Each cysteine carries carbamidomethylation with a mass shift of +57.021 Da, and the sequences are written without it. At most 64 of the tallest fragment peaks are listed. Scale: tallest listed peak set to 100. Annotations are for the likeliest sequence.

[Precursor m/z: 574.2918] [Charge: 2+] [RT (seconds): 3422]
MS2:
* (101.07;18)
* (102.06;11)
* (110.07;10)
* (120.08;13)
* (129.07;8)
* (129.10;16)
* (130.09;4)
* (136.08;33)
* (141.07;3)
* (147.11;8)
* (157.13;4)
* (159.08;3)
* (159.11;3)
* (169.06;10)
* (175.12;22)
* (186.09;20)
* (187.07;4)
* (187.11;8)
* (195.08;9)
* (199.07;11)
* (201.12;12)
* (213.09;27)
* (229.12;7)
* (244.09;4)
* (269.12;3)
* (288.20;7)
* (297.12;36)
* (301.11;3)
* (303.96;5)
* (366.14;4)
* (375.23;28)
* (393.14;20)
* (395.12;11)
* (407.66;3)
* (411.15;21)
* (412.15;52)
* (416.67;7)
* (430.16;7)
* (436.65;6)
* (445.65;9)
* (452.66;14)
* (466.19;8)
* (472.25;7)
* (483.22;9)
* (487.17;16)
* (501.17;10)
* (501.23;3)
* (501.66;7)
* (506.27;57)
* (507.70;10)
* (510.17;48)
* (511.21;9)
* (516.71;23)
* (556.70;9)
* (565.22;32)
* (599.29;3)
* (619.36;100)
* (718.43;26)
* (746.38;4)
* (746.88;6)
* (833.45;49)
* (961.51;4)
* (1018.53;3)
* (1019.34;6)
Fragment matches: 175.12 y(1) +R | 288.20 y(2) +I | 375.23 y(3) +S | 506.27 y(4) +M | 619.36 y(5) +I | 718.43 y(6) +V | 833.45 y(7) +D | 961.51 y(8) +Q | 1018.53 y(9) +G | 187.07 b(2) +EG | 430.16 b(4) +QD | 472.25 y(8)-H2O++ | 169.06 b(2)-H2O | 297.12 b(3)-H2O | 412.15 b(4)-H2O | 511.21 b(5)-H2O | 102.06 a(1) | 159.08 a(2) | 186.09 internal GQ | 201.12 internal SI | 244.09 internal QD | 301.11 internal GQD | 101.07 imm Q
Best hit: EGQDVIMSIR
ID confidence: secure, 99%
Modifications: none
Mass error: -1.1 ppm
Explained intensity: 52%
Backbone bonds with an ion: 9 of 9
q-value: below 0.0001
Species: Mus musculus

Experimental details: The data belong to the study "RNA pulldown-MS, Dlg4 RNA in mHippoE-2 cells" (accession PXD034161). Species sampled: Mus musculus. Proteolysis was carried out with trypsin. These spectra were measured on Q Exactive HF.